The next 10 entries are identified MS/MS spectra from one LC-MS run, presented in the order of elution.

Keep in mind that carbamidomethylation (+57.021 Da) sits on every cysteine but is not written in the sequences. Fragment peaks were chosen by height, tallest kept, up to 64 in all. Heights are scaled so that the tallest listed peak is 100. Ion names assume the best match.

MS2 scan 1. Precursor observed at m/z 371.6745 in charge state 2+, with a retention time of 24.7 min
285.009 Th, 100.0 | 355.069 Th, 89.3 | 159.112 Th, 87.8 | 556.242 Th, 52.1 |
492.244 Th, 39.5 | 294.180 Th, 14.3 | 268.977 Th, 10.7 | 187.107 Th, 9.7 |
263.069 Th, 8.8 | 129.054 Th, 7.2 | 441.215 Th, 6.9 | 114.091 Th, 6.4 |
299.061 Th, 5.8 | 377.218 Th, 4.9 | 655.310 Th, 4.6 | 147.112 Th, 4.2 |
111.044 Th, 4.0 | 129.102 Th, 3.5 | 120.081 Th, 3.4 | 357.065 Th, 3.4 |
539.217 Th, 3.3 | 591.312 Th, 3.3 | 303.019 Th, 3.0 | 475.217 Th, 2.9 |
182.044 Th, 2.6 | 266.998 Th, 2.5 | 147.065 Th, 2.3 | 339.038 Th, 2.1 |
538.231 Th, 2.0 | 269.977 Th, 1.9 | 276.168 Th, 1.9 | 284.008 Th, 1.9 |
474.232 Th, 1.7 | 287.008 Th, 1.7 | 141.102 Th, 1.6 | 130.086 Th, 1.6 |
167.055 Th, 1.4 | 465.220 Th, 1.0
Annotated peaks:
y1 +K 147.112
y2 +F 294.180
y3 +M(ox) 441.215
y4 +D 556.242
y5 +V 655.310
b2 +SV 187.107
y1-H2O 129.102
y1-NH3 130.086
y2-H2O 276.168
y3-CH4SO 377.218
y4-CH4SO 492.244
y4-H2O 538.231
y4-NH3 539.217
y5-CH4SO 591.312
a2 159.112
F immonium 120.081
Proposed sequence: SVDM(ox)FK
Match confidence: confident

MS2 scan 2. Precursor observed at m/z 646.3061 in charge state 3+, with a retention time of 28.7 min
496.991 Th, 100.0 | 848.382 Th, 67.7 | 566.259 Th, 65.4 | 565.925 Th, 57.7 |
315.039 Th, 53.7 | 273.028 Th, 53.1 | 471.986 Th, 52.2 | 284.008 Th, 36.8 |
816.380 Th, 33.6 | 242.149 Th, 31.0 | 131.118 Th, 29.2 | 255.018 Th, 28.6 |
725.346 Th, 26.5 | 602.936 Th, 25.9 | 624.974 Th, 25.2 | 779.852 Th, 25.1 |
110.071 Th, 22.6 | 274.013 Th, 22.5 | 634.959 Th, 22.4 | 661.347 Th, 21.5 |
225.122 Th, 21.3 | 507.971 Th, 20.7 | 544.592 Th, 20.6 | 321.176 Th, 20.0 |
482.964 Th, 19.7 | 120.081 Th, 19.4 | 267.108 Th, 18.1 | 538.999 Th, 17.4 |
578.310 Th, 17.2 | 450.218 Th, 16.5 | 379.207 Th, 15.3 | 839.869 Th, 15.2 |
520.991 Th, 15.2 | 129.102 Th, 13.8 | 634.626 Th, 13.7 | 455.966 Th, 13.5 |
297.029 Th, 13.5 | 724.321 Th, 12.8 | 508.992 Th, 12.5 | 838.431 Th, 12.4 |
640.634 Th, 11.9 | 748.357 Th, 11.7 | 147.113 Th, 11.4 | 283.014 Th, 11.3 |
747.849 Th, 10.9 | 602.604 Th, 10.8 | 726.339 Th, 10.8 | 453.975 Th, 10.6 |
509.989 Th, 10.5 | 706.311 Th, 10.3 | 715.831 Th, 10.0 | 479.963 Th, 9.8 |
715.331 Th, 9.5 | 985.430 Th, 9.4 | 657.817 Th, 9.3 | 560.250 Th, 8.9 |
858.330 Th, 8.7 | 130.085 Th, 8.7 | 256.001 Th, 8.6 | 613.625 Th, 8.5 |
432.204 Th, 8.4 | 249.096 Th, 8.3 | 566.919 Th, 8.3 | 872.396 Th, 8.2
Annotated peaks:
y1 +K 147.113
y3 +SS 321.176
y4 +E 450.218
y5 +K 578.310
y6 +M(ox) 725.346
y7 +L 838.431
y11²⁺ 657.817
y12²⁺ +D 715.331
y13²⁺ +E 779.852
y14²⁺ +H 848.382
y14³⁺ 565.925
b2 +LQ 242.149
b3 +H 379.207
b6 +EDT 724.321
b8 +FN 985.430
y1-H2O 129.102
y1-NH3 130.085
y4-H2O 432.204
y6-CH4SO 661.347
y13-CH4SO²⁺ 747.849
y14-CH4SO²⁺ 816.380
y14-NH3²⁺ 839.869
b2-NH3 225.122
b6-H2O 706.311
precursor-CH4SO³⁺ 624.974
precursor-NH3³⁺ 640.634
H immonium 110.071
F immonium 120.081
y14³⁺ M+1 566.259
y12²⁺ M+1 715.831
y13-CH4SO²⁺ M+1 748.357
Proposed sequence: LQHEDTFNNLM(ox)KESSK
Match confidence: confident

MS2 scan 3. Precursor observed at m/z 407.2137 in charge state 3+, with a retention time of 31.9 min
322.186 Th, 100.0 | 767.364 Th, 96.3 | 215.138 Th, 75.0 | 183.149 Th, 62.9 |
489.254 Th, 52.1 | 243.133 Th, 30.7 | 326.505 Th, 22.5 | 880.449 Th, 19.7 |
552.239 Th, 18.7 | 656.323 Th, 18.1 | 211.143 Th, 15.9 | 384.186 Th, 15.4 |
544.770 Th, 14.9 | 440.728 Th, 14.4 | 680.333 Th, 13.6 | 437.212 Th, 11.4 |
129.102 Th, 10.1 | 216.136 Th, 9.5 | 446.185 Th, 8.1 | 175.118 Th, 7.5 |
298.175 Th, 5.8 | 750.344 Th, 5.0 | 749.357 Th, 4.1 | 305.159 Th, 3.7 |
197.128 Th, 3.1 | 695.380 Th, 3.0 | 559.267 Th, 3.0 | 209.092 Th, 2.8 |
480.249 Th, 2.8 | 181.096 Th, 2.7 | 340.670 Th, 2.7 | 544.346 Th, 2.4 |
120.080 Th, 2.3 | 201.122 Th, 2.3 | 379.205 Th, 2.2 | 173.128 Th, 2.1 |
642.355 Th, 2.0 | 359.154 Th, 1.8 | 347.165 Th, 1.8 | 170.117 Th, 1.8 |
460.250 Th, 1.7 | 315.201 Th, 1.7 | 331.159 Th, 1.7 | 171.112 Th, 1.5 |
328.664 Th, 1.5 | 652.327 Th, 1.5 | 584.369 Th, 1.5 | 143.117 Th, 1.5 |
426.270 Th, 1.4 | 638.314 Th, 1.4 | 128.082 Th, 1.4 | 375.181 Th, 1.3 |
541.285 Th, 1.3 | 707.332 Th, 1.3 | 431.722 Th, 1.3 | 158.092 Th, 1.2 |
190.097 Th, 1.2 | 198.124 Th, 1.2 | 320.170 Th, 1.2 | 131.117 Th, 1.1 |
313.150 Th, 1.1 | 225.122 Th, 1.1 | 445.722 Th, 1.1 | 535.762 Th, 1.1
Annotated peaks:
y1 +R 175.118
y2 +F 322.186
y3 +D 437.212
y4 +D 552.239
y5 +K 680.333
y5²⁺ 340.670
y6 +S 767.364
y6²⁺ 384.186
y7 +I 880.449
y7²⁺ 440.728
y8²⁺ +P 489.254
y8³⁺ 326.505
b2 +IQ(deam) 243.133
y1-NH3 158.092
y2-NH3 305.159
y6-H2O 749.357
y6-NH3 750.344
y6-H2O²⁺ 375.181
y7-H2O²⁺ 431.722
y8-H2O²⁺ 480.249
y9-H2O²⁺ 544.770
b2-H2O 225.122
a2 215.138
int(IS-CO) 173.128
int(PI-CO) 183.149
int(IS) 201.122
int(PI) 211.143
int(PIS) 298.175
int(SKD-H2O) 313.150
int(SKD) 331.159
int(KDD) 359.154
int(PISK) 426.270
int(SKDD) 446.185
int(PISKDD) 656.323
F immonium 120.080
Proposed sequence: IQ(deam)PISKDDFR
Match confidence: confident

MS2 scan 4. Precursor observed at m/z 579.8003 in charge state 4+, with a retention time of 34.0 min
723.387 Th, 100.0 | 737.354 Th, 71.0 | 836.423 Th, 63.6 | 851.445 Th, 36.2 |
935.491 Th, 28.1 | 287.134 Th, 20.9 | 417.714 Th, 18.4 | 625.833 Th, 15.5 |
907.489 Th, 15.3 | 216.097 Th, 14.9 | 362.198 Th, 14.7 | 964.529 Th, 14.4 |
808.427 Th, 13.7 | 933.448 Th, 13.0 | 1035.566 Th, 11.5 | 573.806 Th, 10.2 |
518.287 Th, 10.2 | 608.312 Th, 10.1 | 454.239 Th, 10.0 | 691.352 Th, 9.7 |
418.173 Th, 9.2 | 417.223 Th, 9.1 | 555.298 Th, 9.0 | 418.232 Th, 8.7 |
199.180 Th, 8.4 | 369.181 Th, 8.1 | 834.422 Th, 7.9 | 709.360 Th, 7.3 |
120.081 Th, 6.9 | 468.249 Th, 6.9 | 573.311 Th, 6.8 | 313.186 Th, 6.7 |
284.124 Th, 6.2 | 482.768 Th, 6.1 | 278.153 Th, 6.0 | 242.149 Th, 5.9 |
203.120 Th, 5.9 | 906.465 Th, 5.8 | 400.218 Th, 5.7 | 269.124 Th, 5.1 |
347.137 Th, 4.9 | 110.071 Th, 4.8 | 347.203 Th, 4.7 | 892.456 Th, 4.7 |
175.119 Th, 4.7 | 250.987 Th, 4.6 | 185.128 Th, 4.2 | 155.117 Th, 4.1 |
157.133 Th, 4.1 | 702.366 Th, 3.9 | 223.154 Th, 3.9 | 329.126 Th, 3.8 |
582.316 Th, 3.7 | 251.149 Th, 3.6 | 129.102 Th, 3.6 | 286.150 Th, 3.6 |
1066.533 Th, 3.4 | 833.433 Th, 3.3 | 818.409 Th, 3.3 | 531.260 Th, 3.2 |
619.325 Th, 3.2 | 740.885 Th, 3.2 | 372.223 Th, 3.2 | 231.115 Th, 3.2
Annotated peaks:
y1 +R 175.119
y3 +TA 347.203
y5 +HA 555.298
y5²⁺ 278.153
y7 +PA 723.387
y7²⁺ 362.198
y8 +Q 851.445
y9 +I 964.529
y9²⁺ 482.768
y10 +A 1035.566
y10²⁺ 518.287
y11²⁺ +Q 582.316
y12²⁺ +S 625.833
y13²⁺ +M 691.352
y14²⁺ +V 740.885
b2 +ER 286.150
b4 +PA 454.239
b6 +PG 608.312
b7 +E 737.354
b7²⁺ 369.181
b8 +V 836.423
b9 +V 935.491
b9²⁺ 468.249
b10 +M 1066.533
y8-H2O 833.433
y8-NH3 834.422
y8-H2O²⁺ 417.223
y8-NH3²⁺ 417.714
y11-H2O²⁺ 573.311
y11-NH3²⁺ 573.806
b2-NH3 269.124
b8-H2O 818.409
a7 709.360
a8 808.427
int(AI-CO) 157.133
int(AI) 185.128
int(VM-CO) 203.120
int(SQ) 216.097
int(VM) 231.115
int(IQ) 242.149
int(PGE) 284.124
int(SQA) 287.134
int(QAI) 313.186
int(MSQ-H2O) 329.126
int(MSQ) 347.137
int(SQAI) 400.218
int(MSQA) 418.173
H immonium 110.071
Proposed sequence: ERPAPGEVVMSQAIQPAHATAR
Match confidence: confident

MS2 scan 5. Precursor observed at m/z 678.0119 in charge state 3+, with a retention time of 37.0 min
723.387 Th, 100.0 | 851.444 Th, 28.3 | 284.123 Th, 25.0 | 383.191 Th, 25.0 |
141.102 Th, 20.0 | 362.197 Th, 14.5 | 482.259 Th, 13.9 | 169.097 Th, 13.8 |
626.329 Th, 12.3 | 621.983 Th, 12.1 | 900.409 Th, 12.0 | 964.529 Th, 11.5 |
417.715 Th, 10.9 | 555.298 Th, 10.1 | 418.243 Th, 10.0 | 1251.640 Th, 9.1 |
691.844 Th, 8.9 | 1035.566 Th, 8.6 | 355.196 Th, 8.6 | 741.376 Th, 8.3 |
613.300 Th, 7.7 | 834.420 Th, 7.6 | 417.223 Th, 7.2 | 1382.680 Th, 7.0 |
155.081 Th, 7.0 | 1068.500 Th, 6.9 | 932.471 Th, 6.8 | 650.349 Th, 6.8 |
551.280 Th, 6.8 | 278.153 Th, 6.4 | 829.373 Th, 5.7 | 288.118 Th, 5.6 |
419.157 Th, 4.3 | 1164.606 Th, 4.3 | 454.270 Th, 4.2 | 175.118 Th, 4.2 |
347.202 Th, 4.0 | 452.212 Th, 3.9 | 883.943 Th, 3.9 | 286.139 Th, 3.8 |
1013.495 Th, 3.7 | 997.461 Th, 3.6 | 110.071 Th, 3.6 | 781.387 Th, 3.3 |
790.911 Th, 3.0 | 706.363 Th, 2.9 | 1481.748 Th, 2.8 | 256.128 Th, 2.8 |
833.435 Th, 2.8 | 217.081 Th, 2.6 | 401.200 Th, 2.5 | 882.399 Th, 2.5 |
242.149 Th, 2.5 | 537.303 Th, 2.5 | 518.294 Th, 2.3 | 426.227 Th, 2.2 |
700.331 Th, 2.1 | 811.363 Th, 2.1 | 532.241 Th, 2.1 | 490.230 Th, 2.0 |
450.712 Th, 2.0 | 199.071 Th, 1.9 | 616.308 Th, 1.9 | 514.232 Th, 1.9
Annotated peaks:
y1 +R 175.118
y3 +TA 347.202
y4 +A 418.243
y5 +H 555.298
y5²⁺ 278.153
y6 +A 626.329
y7 +P 723.387
y7²⁺ 362.197
y8 +Q 851.444
y8²⁺ 426.227
y9 +I 964.529
y10 +A 1035.566
y11 +Q(deam) 1164.606
y12 +S 1251.640
y13 +M 1382.680
y13²⁺ 691.844
y14 +V 1481.748
y14²⁺ 741.376
y15²⁺ +V 790.911
y17²⁺ +GE 883.943
y18²⁺ +P 932.471
y18³⁺ 621.983
b2 +PA 169.097
b5 +PGE 452.212
b6 +V 551.280
b7 +V 650.349
b8 +M 781.387
b10 +SQ(deam) 997.461
b11 +A 1068.500
y7-NH3 706.363
y8-H2O 833.435
y8-NH3 834.420
y8-H2O²⁺ 417.223
y8-NH3²⁺ 417.715
a2 141.102
int(PG) 155.081
int(SQ(deam)-H2O) 199.071
int(SQ(deam)) 217.081
int(IQ) 242.149
int(PGE) 284.123
int(GEV) 286.139
int(SQ(deam)A) 288.118
int(PGEV) 383.191
int(SQ(deam)AI) 401.200
int(MSQ(deam)A) 419.157
int(PGEVV) 482.259
int(PGEVVM) 613.300
H immonium 110.071
Proposed sequence: PAPGEVVMSQ(deam)AIQPAHATAR
Match confidence: confident

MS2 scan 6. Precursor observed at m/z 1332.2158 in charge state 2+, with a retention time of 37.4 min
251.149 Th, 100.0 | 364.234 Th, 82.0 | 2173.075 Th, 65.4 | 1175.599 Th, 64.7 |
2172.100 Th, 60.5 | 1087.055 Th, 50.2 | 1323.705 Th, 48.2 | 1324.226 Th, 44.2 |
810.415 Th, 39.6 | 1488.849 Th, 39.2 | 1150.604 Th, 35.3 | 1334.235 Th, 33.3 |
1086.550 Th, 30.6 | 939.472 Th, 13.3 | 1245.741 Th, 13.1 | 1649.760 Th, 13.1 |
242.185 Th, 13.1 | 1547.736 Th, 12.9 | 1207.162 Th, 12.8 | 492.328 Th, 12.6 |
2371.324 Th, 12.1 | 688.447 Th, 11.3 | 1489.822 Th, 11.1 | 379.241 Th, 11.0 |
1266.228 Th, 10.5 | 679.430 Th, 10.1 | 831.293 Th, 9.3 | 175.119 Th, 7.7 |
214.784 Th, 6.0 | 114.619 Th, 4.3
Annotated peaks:
y1 +R 175.119
y7 810.415
y8 +E 939.472
y10 +HV 1175.599
y13 +EQD 1547.736
y19 2172.100
y19²⁺ 1086.550
y20²⁺ +K 1150.604
y21²⁺ +L 1207.162
b2 +IH 251.149
b3 +L 364.234
b4 +K 492.328
b6 +PV 688.447
b11 1245.741
b13 +QD 1488.849
precursor-NH3²⁺ 1323.705
int(LK) 242.185
y19²⁺ M+1 1087.055
Proposed sequence: IHLKPVTLLTEQDHVEHNLAAER
Match confidence: fairly confident

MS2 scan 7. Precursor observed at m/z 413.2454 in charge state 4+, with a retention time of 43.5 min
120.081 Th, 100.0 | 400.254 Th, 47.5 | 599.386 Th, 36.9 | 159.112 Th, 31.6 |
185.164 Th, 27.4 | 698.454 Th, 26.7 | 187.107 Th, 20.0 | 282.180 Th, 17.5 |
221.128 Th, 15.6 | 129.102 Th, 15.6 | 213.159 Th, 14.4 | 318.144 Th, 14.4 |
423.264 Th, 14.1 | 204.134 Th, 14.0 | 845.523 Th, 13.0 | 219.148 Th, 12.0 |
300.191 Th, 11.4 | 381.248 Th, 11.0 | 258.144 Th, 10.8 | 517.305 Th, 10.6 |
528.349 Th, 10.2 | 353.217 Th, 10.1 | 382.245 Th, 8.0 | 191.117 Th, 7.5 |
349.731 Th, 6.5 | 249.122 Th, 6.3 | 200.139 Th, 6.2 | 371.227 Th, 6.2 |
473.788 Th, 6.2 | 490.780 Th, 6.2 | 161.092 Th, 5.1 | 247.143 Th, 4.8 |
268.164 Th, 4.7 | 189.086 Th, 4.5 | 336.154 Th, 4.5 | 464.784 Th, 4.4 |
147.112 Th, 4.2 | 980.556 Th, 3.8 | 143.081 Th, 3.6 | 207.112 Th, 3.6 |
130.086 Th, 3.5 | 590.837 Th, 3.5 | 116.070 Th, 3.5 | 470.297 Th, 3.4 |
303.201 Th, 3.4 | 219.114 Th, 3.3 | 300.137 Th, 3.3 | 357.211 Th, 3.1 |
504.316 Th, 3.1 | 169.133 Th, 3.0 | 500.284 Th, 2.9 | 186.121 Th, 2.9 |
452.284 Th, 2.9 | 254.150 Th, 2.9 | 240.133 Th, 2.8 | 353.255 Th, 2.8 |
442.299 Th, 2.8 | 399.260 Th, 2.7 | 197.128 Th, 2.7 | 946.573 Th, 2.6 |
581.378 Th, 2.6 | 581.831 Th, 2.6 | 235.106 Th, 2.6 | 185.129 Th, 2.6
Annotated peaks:
y1 +K 147.112
y2 +G 204.134
y3 +V 303.201
y4 +P 400.254
y5 +K 528.349
y6 +A 599.386
y7 +V 698.454
y7²⁺ 349.731
y8 +F 845.523
y8²⁺ 423.264
y9 +T 946.573
y9²⁺ 473.788
y10²⁺ +S 517.305
y11²⁺ +F 590.837
b2 +LV 213.159
b3 +S 300.191
b4 +V 399.260
b5 +A 470.297
y1-H2O 129.102
y1-NH3 130.086
y2-H2O 186.121
y2-NH3 187.107
y4-H2O 382.245
y9-H2O²⁺ 464.784
y11-H2O²⁺ 581.831
b3-H2O 282.180
b4-H2O 381.248
b5-H2O 452.284
a2 185.164
a5 442.299
int(ST-CO) 161.092
int(PV-CO) 169.133
int(ST) 189.086
int(AF-CO) 191.117
int(PV) 197.128
int(AK) 200.139
int(FS-CO) 207.112
int(AF) 219.114
int(FV-CO) 219.148
int(TF-CO) 221.128
int(FS) 235.106
int(SVA-H2O) 240.133
int(FV) 247.143
int(TF) 249.122
int(PVG) 254.150
int(SVA) 258.144
int(FST-H2O) 318.144
int(FST) 336.154
int(VSVA) 357.211
F immonium 120.081
Proposed sequence: LVSVAFSTFVAKPVGK
Match confidence: confident

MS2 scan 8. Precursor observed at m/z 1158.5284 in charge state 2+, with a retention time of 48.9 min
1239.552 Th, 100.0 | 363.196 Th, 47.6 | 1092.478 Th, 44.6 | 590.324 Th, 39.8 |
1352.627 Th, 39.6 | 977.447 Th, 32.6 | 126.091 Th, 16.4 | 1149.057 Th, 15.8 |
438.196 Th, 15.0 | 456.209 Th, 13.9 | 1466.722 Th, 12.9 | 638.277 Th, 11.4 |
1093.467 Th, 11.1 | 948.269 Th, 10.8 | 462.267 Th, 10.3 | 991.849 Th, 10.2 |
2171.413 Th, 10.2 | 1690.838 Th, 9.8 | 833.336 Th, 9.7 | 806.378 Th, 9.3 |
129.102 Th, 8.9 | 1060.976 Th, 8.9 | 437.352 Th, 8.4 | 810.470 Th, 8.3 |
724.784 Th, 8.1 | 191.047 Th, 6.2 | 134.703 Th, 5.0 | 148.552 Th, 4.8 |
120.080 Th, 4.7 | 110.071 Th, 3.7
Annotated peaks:
y3 +STR 363.196
y4 +V 462.267
y6 +GA 590.324
y9 +EEE 977.447
y10 +D 1092.478
y11 +F 1239.552
y12 +I 1352.627
b4-H2O 456.209
b7-H2O 833.336
F immonium 120.080
Proposed sequence: (ac)-ESSKFDDLIFDEEEGAVSTR
Match confidence: fairly confident

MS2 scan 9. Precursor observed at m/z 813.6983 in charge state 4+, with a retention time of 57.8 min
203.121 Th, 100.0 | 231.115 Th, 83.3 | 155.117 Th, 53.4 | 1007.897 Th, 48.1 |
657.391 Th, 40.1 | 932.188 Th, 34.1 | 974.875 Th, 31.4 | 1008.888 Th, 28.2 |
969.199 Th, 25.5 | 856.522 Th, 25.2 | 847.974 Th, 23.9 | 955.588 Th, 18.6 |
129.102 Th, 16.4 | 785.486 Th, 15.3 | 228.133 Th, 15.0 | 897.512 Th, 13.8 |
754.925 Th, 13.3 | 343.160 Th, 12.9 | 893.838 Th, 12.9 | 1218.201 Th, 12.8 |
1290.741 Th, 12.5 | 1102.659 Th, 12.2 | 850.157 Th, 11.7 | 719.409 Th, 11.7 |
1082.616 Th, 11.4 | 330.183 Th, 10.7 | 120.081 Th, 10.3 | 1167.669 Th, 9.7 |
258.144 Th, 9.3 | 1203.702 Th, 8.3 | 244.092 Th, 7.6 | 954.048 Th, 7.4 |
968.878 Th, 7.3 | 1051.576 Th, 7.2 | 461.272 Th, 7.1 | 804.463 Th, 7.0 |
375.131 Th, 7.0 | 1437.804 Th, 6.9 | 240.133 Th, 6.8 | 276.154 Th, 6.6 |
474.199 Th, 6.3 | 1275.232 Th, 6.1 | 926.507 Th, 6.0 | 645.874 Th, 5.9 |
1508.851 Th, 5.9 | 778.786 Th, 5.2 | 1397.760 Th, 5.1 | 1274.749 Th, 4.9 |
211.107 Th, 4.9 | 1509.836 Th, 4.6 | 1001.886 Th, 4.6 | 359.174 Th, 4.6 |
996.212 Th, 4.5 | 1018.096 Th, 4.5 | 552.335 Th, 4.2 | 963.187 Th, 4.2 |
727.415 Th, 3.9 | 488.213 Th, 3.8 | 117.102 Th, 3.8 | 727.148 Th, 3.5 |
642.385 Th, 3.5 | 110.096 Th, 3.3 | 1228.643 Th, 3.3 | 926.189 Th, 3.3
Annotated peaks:
y2 +EK 276.154
y4 +GK 461.272
y6 +PV 657.391
y7 +K 785.486
y8 +A 856.522
y9 +V 955.588
y10 +F 1102.659
y11 +T 1203.702
y12 +S 1290.741
y12²⁺ 645.874
y13 +F 1437.804
y13²⁺ 719.409
y14 +A 1508.851
y14²⁺ 754.925
y15²⁺ +V 804.463
y16²⁺ +S 847.974
y17²⁺ +V 897.512
y18²⁺ +L 954.048
y19²⁺ +K 1018.096
y20²⁺ +E 1082.616
y22²⁺ +GI 1167.669
y22³⁺ 778.786
y23²⁺ +T 1218.201
y24²⁺ +L 1274.749
y24³⁺ 850.157
y25³⁺ +M 893.838
y26²⁺ +D 1397.760
y26³⁺ 932.188
y27³⁺ +Q 974.875
y28³⁺ +V 1007.897
y29³⁺ +M 1051.576
b2 +VM 231.115
b3 +V 330.183
y1-H2O 129.102
y2-H2O 258.144
a2 203.121
int(VQ) 228.133
int(QD) 244.092
int(VQD) 343.160
int(MVQ) 359.174
int(QDM) 375.131
int(MVQD) 474.199
int(QDML) 488.213
F immonium 120.081
Proposed sequence: VMVQDMLTGIEKLVSVAFSTFVAKPVGKEK
Match confidence: confident

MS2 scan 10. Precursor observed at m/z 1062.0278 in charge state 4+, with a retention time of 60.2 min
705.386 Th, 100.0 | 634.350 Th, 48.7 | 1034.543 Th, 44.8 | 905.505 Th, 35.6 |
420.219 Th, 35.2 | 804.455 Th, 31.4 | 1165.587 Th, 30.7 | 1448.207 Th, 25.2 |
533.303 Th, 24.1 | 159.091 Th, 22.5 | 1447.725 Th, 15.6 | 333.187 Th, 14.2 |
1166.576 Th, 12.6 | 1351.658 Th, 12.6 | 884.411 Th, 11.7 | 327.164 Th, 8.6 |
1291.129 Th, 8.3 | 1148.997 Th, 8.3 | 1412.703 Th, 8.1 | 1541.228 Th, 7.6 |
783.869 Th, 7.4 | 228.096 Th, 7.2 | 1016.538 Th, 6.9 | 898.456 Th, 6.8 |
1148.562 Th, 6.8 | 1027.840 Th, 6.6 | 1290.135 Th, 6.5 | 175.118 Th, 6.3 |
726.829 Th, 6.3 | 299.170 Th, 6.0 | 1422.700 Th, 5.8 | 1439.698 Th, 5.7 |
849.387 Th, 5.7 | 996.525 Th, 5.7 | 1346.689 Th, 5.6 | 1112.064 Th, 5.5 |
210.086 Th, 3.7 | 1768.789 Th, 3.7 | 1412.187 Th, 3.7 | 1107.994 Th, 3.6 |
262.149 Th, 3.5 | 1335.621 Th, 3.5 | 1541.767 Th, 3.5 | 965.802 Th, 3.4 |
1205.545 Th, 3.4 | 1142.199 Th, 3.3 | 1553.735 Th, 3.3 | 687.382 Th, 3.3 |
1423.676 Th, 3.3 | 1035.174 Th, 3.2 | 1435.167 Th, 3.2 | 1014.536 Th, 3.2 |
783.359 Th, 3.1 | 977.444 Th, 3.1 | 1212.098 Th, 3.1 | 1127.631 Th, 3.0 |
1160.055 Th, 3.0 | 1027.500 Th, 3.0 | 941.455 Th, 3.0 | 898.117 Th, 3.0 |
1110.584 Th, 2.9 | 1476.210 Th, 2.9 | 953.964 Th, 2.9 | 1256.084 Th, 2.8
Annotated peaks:
y1 +R 175.118
y2 +S 262.149
y3 +A 333.187
y4 +S 420.219
y5 +I 533.303
y6 +T 634.350
y7 +A 705.386
y8 +V 804.455
y9 +T 905.505
y10 +E 1034.543
y11 +M 1165.587
y12 +W 1351.658
y13 +A 1422.700
y14 +M 1553.735
y32³⁺ 1148.562
b10 1014.536
b11 +L 1127.631
b25²⁺ 1290.135
b26²⁺ +I 1346.689
b26³⁺ 898.117
b27²⁺ +M 1412.187
b28²⁺ +A 1447.725
b29³⁺ +W 1027.500
y7-H2O 687.382
y10-H2O 1016.538
b3-H2O 228.096
b4-H2O 327.164
b9-NH3 898.456
b10-H2O 996.525
b11-NH3 1110.584
int(GQI) 299.170
W immonium 159.091
b29³⁺ M+1 1027.840
Proposed sequence: GTSVQSIELVLPPHANHHGNTFGGQIMAWMETVATISASR
Match confidence: fairly confident

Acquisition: Sample: Homo sapiens. Proteins were cut into peptides with trypsin. Acquired with HCD fragmentation.